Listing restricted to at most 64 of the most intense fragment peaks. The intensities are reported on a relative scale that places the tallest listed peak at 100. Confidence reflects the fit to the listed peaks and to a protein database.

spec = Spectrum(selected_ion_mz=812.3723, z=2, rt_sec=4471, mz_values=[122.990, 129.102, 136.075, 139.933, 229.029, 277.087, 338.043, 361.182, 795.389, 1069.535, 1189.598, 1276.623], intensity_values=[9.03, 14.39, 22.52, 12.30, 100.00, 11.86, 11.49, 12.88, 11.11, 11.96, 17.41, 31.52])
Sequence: M(+15.99)EASC(+57.02)LELALEGER
Confidence: probable, 90%
Elemental formula: C65H110N18O26S2; Calculated mass: 1622.7280 Da; Explained intensity: 28%; Cleavages seen: 4 of 13; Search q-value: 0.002
Annotation: 277.087 (b2); 361.182 (y3); 1189.598 (y10); 1276.623 (y11)

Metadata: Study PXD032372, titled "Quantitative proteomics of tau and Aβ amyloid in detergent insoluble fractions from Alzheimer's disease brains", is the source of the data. The sample derives from Homo sapiens. Experimental condition: material: frontal cortex; clinical group: Alzheimer's disease. Digest: trypsin. The peptide ions were fragmented by HCD; the mass spectrometer was Orbitrap Eclipse.